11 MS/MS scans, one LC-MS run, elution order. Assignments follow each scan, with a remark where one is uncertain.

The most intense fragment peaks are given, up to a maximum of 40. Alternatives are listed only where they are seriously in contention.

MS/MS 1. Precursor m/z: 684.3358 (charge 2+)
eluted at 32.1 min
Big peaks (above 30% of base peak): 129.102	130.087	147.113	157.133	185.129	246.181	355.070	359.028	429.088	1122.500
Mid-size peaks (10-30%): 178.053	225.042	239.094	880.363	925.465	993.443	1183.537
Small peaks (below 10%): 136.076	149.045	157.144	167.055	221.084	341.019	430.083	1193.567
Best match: ALEEANTELEVK, carrying a sodium ion in place of a proton (+21.982 Da) at an undetermined site, 90%
Taxon: Homo sapiens
Observed mass: 1366.657 Da
Ions assigned:
m/z 157.133: a2
m/z 147.113: y1
m/z 246.181: y2
m/z 1122.500: b10
m/z 129.102: y1-H2O
m/z 130.087: y1-NH3
m/z 185.129: b2
m/z 1183.537: y10
m/z 925.465: y8
m/z 880.363: b8
m/z 993.443: b9

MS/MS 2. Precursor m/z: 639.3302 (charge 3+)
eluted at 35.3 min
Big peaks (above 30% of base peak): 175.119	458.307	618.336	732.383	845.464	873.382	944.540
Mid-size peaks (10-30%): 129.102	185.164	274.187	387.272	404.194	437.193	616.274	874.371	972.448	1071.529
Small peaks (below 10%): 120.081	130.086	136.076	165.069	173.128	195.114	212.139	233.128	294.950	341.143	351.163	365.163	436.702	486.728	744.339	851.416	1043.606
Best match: KM[+15.9949]QPDQQ[+0.9840]VVINC[+57.0215]AIVR, 85%; alternatively KM[+15.9949]QPDQ[+0.9840]QVVINC[+57.0215]AIVR, 15%
Calculated mass: 1914.9656 Da
Precursor mass error: +1.7 ppm
Taxon: Homo sapiens
Observed mass: 1914.969 Da
Residues whose order the peaks leave open: K1-Q3, P4-D5
Ions assigned under the best match:
m/z 732.383: y6
m/z 845.464: y7
m/z 944.540: y8
m/z 175.119: y1
m/z 618.336: y5
m/z 873.382: b7
m/z 458.307: y4
m/z 404.194: b3
m/z 616.274: b5
m/z 972.448: b8
m/z 387.272: y3
m/z 437.193: b7^2
m/z 1071.529: b9
m/z 274.187: y2
m/z 1043.606: y9
m/z 744.339: b6
m/z 486.728: b8^2
m/z 341.143: int(QPD)
m/z 212.139: b2-CH4SO

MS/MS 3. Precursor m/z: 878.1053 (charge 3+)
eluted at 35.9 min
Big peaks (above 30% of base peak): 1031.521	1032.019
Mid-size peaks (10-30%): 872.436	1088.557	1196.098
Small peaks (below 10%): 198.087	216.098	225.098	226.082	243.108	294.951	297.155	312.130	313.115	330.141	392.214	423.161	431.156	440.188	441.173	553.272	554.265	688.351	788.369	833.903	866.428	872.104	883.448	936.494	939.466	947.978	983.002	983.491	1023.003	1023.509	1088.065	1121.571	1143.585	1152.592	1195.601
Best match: QNSQLPAQVQN[-17.0265]GPSQEELEIQRR, 20%; alternatively QNSQLPAQVQNGPSQ[-17.0265]EELEIQRR, 5%; alternatively QNSQLPAQVQNGPSQEELEIQ[-17.0265]RR, 5%; alternatively QNSQLPAQVQ[-17.0265]NGPSQEELEIQRR, 5%
Observed mass: 2631.294 Da
Ions assigned under the best match:
m/z 1032.019: y18^2 iso1
m/z 1031.521: y18^2
m/z 872.436: precursor-NH3^3
m/z 1196.098: y21^2 iso1
m/z 1088.557: y19^2 iso1
m/z 1023.509: y18-NH3^2 iso1
m/z 441.173: b4-NH3
m/z 872.104: precursor-H2O^3
m/z 883.448: y15^2
m/z 833.903: y14^2
m/z 1088.065: y19^2
m/z 554.265: b5-NH3
m/z 330.141: b3
m/z 313.115: b3-NH3
m/z 297.155: int(PAQ)
m/z 1195.601: y21^2
m/z 216.098: int(SQ)
m/z 226.082: b2-NH3
m/z 198.087: int(SQ-H2O)
m/z 440.188: b4-H2O
m/z 312.130: b3-H2O
m/z 553.272: b5-H2O
m/z 1023.003: y18-NH3^2
m/z 983.002: y17^2
m/z 243.108: b2
m/z 1143.585: y20-NH3^2
m/z 225.098: b2-H2O

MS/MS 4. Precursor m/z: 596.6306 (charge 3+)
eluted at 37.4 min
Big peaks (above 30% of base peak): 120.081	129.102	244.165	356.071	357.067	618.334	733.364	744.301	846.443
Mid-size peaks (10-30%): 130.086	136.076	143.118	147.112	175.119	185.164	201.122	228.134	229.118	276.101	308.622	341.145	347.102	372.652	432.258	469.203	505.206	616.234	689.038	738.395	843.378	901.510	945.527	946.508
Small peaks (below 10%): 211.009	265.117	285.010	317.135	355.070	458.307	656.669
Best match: M[+15.9949]QPDQQVVIN[+0.9840]C[+57.0215]AIVR, 99%
Calculated mass: 1786.8706 Da
Precursor mass error: -0.3 ppm
Taxon: Homo sapiens
Observed mass: 1786.870 Da
Residues whose order the peaks leave open: M1-Q2, P3-Q5, A12-V14
Ions assigned:
m/z 733.364: y6
m/z 846.443: y7
m/z 744.301: b6
m/z 618.334: y5
m/z 175.119: y1
m/z 616.234: b5
m/z 469.203: int(QPDQ)
m/z 945.527: y8
m/z 276.101: b2
m/z 341.145: int(QPD)
m/z 843.378: b7
m/z 347.102: int(N[+0.9840]C[+57.0215]A)
m/z 458.307: y4

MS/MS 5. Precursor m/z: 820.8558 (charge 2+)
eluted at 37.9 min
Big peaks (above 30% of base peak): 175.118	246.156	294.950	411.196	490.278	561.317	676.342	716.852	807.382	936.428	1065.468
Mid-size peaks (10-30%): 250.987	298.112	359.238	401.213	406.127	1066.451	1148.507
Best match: SGGGGLM[+15.9949]EEMN[+0.9840]AMLAR, 99%
Calculated mass: 1639.7004 Da
Precursor mass error: -2.1 ppm
Taxon: Homo sapiens
Observed mass: 1639.697 Da
Residues whose order the peaks leave open: S1-M7
Ions assigned:
m/z 676.342: y6
m/z 561.317: y5
m/z 807.382: y7
m/z 1065.468: y9
m/z 936.428: y8
m/z 246.156: y2
m/z 490.278: y4
m/z 411.196: b6-H2O
m/z 175.118: y1
m/z 1148.507: y10-CH4SO
m/z 298.112: b5-H2O
m/z 406.127: int(M[+15.9949]EE)
m/z 359.238: y3

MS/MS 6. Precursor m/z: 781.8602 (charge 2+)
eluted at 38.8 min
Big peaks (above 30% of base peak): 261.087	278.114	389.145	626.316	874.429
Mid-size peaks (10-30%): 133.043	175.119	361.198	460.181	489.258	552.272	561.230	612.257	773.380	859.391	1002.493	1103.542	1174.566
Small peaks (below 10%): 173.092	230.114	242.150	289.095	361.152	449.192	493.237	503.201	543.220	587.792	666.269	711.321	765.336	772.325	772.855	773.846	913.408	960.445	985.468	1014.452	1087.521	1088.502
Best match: YNQ[-17.0265]ATQTFHQWR, 45%; alternatively YN[-17.0265]QATQTFHQWR, 30%
Observed mass: 1561.706 Da
Ions assigned under the best match:
m/z 389.145: b3
m/z 261.087: b2-NH3
m/z 278.114: b2
m/z 874.429: y6
m/z 626.316: y4
m/z 1103.542: y8
m/z 773.380: y5
m/z 460.181: b4
m/z 489.258: y3
m/z 1002.493: y7
m/z 175.119: y1
m/z 361.198: y2
m/z 1174.566: y9
m/z 561.230: b5
m/z 552.272: y8^2
m/z 361.152: a3
m/z 985.468: y7-NH3
m/z 772.325: b7-H2O
m/z 543.220: b5-H2O
m/z 230.114: int(TQ)
m/z 493.237: y7-NH3^2
m/z 587.792: y9^2
m/z 173.092: int(AT)
m/z 772.855: precursor-H2O^2

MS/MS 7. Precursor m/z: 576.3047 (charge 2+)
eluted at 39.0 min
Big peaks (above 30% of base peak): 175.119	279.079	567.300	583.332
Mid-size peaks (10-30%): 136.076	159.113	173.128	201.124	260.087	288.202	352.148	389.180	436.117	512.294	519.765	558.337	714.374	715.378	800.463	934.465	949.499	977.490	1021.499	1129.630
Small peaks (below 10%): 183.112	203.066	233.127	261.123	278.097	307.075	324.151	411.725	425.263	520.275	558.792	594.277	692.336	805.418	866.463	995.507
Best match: LSELEAALQR and a sodium ion in place of a proton (+21.982 Da), position not fixed by the fragments, 90%
Taxon: Homo sapiens
Observed mass: 1150.595 Da
Ions assigned:
m/z 175.119: y1
m/z 567.300: precursor-H2O^2
m/z 977.490: b9
m/z 201.124: b2
m/z 949.499: a9
m/z 558.337: y5
m/z 1021.499: y9-NH3
m/z 352.148: b3
m/z 519.765: y9^2
m/z 173.128: a2
m/z 800.463: y7
m/z 934.465: y8-NH3
m/z 594.277: b5
m/z 183.112: b2-H2O
m/z 324.151: a3

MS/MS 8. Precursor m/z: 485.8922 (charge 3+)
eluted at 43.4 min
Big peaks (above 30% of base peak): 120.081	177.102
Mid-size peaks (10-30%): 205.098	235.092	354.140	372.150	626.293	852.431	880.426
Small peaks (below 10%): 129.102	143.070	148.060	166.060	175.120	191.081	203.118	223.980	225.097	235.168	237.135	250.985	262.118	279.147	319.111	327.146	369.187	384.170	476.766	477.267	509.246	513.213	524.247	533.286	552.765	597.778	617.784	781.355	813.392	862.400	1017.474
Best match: unknown
Observed mass: 1454.655 Da

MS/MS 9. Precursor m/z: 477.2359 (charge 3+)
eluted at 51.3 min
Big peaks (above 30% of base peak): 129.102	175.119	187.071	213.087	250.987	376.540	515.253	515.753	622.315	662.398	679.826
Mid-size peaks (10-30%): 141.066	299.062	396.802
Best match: ADTLTDEINFLR, carrying a sodium ion in place of a proton (+21.982 Da) at an undetermined site, 40%
Observed mass: 1428.686 Da
Ions assigned:
m/z 622.315: y10^2
m/z 515.253: y8^2
m/z 175.119: y1
m/z 679.826: y11^2
m/z 187.071: b2
m/z 662.398: y5

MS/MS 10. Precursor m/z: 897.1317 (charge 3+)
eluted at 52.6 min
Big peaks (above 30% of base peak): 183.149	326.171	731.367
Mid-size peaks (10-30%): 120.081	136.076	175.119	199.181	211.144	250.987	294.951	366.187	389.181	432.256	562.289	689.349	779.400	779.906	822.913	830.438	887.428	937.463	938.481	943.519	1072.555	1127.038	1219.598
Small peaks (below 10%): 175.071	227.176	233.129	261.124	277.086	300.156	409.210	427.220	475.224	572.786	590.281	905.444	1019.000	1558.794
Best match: LLPLDTYVESPAAVM[+15.9949]ELVPSDKER as its M+1 isotope, 90%
Calculated mass: 2687.3728 Da
Taxon: Homo sapiens
Observed mass: 2688.373 Da (M+1 peak)
Residues whose order the peaks leave open: P3-V8, P11-V14, P19-D21, K22-E23
Ions assigned:
m/z 731.367: y6
m/z 326.171: int(PLD)
m/z 183.149: int(LP-CO)
m/z 199.181: a2
m/z 830.438: y7
m/z 779.906: y14^2 iso1
m/z 211.144: int(LP)
m/z 779.400: y14^2
m/z 1219.598: y10
m/z 689.349: int(PLDTYV)
m/z 136.076: immonium Y
m/z 887.428: y16^2
m/z 175.119: y1
m/z 432.256: y3
m/z 822.913: y15^2
m/z 1072.555: y9
m/z 943.519: y8
m/z 366.187: y6^2
m/z 227.176: b2
m/z 277.086: int(M[+15.9949]E)
m/z 590.281: int(PLDTY)
m/z 427.220: int(PLDT)

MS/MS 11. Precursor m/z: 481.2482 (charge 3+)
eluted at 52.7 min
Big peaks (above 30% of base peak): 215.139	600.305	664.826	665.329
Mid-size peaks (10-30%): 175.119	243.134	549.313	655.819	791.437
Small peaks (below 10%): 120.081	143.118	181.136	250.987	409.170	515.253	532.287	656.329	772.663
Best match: LEGLTDEINFLR with a sodium ion in place of a proton (+21.982 Da); the site is not settled, 90%
Taxon: Homo sapiens
Observed mass: 1440.723 Da
Ions assigned:
m/z 600.305: y10^2
m/z 665.329: y11^2 iso1
m/z 664.826: y11^2
m/z 215.139: a2
m/z 175.119: y1
m/z 655.819: y11-H2O^2
m/z 549.313: y4
m/z 791.437: y6
m/z 243.134: b2
m/z 409.170: int(GLTD[+21.9819])
m/z 120.081: immonium F
m/z 532.287: y4-NH3
m/z 515.253: y8^2

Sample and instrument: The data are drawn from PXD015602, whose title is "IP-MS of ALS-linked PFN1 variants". The material is from Homo sapiens. Immunoprecipitates run briefly into a 4-20% gel, single band excised, reduced, alkylated, in-gel trypsin digested; nanoLC (C18AQ, 60 min gradient) on Q Exactive, positive ESI, top-10 DDA with HCD. The proteins were cleaved with trypsin. Instrument: Q Exactive, HCD.